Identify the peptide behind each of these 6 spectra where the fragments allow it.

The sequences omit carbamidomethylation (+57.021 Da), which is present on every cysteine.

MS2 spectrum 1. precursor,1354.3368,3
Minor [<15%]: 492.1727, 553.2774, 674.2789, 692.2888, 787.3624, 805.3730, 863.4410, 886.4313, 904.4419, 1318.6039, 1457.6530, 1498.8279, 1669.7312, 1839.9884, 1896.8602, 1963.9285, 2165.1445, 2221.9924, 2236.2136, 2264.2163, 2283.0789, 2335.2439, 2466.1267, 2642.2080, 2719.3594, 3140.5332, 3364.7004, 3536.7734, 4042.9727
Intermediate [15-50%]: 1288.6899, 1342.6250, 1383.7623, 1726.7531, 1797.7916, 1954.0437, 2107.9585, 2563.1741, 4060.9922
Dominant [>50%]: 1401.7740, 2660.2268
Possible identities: {"SLSW(+31.99)ADLVQKKIPPPFNPNVAGPDDIRNFDTAFTEE": 0.35, "something unlisted": 0.65}
Measured neutral mass: 4059.989 Da
Identified fragments:
- 1342.6250: y11
- 1457.6530: y12
- 1669.7312: y14
- 1726.7531: y15
- 1797.7916: y16
- 1896.8602: y17
- 2107.9585: y19
- 2221.9924: y20
- 2466.1267: y22
- 2563.1741: y23
- 2660.2268: y24
- 692.2888: b6
- 805.3730: b7
- 904.4419: b8
- 1288.6899: b11
- 1401.7740: b12
- 1498.8279: b13
- 1839.9884: b16
- 1954.0437: b17
- 2165.1445: b19
- 2264.2163: b20
- 2335.2439: b21
- 2719.3594: b25
- 3364.7004: b30
- 3536.7734: b32
- 2642.2080: y24-H2O
- 3140.5332: y28-NH3
- 674.2789: b6-H2O
- 787.3624: b7-H2O
- 886.4313: b8-H2O
- 1383.7623: b12-H2O
- 2236.2136: a20
- 4060.9922: prec
- 492.1727: internal SW(+31.99)AD
- 553.2774: internal PPPFN

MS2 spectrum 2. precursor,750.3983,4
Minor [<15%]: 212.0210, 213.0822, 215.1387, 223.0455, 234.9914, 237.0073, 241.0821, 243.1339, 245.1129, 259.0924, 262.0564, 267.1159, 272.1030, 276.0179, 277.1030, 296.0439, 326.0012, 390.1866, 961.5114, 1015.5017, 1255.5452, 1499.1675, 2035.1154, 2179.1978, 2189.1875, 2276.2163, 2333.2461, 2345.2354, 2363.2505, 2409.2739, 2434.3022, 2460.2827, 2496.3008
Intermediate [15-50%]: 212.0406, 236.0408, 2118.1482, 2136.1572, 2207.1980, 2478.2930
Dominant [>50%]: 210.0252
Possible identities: {"MYDNILHKPLSLRPGVSLTAW(+15.99)SILEE": 0.35, "something unlisted": 0.65}
Measured neutral mass: 2997.564 Da
Identified fragments:
- 277.1030: y2
- 390.1866: y3
- 1015.5017: b8
- 961.5114: b17(2+)
- 2035.1154: b18
- 2136.1572: b19
- 2207.1980: b20
- 2409.2739: b21
- 2496.3008: b22
- 259.0924: y2-H2O
- 2118.1482: b19-H2O
- 2189.1875: b20-H2O
- 2478.2930: b22-H2O
- 267.1159: a2
- 2179.1978: a20
- 215.1387: internal LT
- 243.1339: internal LE

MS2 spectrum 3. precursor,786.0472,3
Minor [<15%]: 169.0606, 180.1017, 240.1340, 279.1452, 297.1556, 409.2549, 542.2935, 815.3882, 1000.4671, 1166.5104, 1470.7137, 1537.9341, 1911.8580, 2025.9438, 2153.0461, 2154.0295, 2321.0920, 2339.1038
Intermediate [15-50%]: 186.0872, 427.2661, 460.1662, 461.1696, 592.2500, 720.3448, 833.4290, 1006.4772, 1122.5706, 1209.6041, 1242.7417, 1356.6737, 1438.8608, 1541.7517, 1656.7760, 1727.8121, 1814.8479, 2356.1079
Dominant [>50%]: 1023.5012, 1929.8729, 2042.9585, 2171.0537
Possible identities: {"GQKLDSADANFSVW(+3.99)IKRCQE": 0.90}
PTMs: oxidation to kynurenine on W14
Elemental formula: C100H158N30O34S
Theoretical neutral mass: 2355.1277 Da
Intensity explained: 81%
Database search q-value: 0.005
Species: Homo sapiens
Measured neutral mass: 2355.120 Da
Order not shown by the fragments: G1-Q2, R17-E20
Identified fragments:
- 592.2500: y4
- 720.3448: y5
- 833.4290: y6
- 1023.5012: y7
- 1122.5706: y8
- 1209.6041: y9
- 1356.6737: y10
- 1470.7137: y11
- 1541.7517: y12
- 1656.7760: y13
- 1727.8121: y14
- 1814.8479: y15
- 1929.8729: y16
- 2042.9585: y17
- 2171.0537: y18
- 186.0872: b2
- 427.2661: b4
- 542.2935: b5
- 815.3882: b8
- 1000.4671: b10
- 1006.4772: y7-NH3
- 1911.8580: y16-H2O
- 2025.9438: y17-NH3
- 2153.0461: y18-H2O
- 2154.0295: y18-NH3
- 169.0606: b2-NH3
- 297.1556: b3-NH3
- 409.2549: b4-H2O

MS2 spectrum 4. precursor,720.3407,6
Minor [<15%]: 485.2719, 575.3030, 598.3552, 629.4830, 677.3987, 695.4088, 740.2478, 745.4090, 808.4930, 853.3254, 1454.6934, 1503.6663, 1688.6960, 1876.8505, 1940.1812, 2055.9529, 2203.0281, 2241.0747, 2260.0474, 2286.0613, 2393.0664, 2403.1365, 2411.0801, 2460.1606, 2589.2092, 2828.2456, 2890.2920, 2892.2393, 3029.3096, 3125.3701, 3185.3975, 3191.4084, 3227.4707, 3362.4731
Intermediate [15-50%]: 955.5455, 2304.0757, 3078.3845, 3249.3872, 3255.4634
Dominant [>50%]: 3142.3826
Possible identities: {"IHLEGRCGGRM(+31.99)FDCRDVAFTVGEGEDHDIPIGIDKALE": 0.30, "something unlisted": 0.70}
Measured neutral mass: 4316.001 Da
Identified fragments:
- 575.3030: y5
- 745.4090: y7
- 955.5455: y9
- 2411.0801: b20
- 3249.3872: b28
- 3362.4731: b29
- 2393.0664: b20-H2O

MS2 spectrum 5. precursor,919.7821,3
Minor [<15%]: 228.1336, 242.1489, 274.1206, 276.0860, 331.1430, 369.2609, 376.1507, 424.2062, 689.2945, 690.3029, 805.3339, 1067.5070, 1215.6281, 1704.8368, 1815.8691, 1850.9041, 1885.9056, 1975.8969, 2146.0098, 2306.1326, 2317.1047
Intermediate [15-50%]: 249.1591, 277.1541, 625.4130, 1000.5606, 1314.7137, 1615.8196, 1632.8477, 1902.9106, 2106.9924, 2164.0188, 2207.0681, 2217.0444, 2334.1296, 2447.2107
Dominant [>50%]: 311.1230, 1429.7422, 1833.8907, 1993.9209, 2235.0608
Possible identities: {"VIRKQPYDNTVDWW(+31.99)CLGAVLYE": 0.85, "something unlisted": 0.15}
PTMs: dioxidation on W14
Elemental formula: C126H185N31O37S
Theoretical neutral mass: 2756.3268 Da
Intensity explained: 86%
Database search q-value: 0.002
Species: Homo sapiens
Measured neutral mass: 2756.324 Da
Order not shown by the fragments: V1-R3, K4-Q5, P6-D8, N9-V11, Y21-E22
Identified fragments:
- 311.1230: y2
- 424.2062: y3
- 369.2609: b3
- 625.4130: b5
- 1000.5606: b8
- 1314.7137: b11
- 1429.7422: b12
- 1615.8196: b13
- 1833.8907: b14
- 1993.9209: b15
- 2106.9924: b16
- 2164.0188: b17
- 2235.0608: b18
- 2334.1296: b19
- 2447.2107: b20
- 1815.8691: b14-H2O
- 1975.8969: b15-H2O
- 2146.0098: b17-H2O
- 2217.0444: b18-H2O
- 2317.1047: b19-NH3
- 2207.0681: a18
- 2306.1326: a19
- 228.1336: internal GAV
- 242.1489: internal LGA
- 249.1591: internal LY-CO
- 274.1206: internal CL
- 277.1541: internal LY
- 331.1430: internal CLG
- 376.1507: internal PYD
- 690.3029: internal PYDNTV

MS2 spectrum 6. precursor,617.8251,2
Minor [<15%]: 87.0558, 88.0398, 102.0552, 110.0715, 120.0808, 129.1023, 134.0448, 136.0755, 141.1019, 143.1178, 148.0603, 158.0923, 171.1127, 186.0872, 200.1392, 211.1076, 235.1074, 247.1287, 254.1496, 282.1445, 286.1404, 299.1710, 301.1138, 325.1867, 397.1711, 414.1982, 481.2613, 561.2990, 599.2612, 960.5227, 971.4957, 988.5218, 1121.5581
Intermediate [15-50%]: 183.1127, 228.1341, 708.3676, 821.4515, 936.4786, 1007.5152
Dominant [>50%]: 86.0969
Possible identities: {"LNADLFRGTLD": 0.99}
PTMs: none
Elemental formula: C54H87N15O18
Theoretical neutral mass: 1233.6354 Da
Intensity explained: 79%
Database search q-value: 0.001
Species: Homo sapiens
Measured neutral mass: 1233.636 Da
Cleavage: one end was not made by the enzyme
Order not shown by the fragments: R7-T9
Identified fragments:
- 134.0448: y1
- 247.1287: y2
- 561.2990: y5
- 708.3676: y6
- 821.4515: y7
- 936.4786: y8
- 1007.5152: y9
- 1121.5581: y10
- 228.1341: b2
- 299.1710: b3
- 414.1982: b4
- 988.5218: b9
- 211.1076: b2-NH3
- 282.1445: b3-NH3
- 397.1711: b4-NH3
- 971.4957: b9-NH3
- 200.1392: a2
- 960.5227: a9
- 158.0923: internal NA-CO
- 186.0872: internal NA
- 301.1138: internal NAD
- 86.0969: immonium L/I
- 87.0558: immonium N
- 88.0398: immonium D
- 120.0808: immonium F

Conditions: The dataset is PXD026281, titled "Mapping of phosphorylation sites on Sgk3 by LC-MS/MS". The sample was taken from Homo sapiens. The enzyme used for digestion was Glu-C. The data come from Q Exactive. Fragment m/z values are singly charged equivalents where a charge could be assigned, and as recorded otherwise.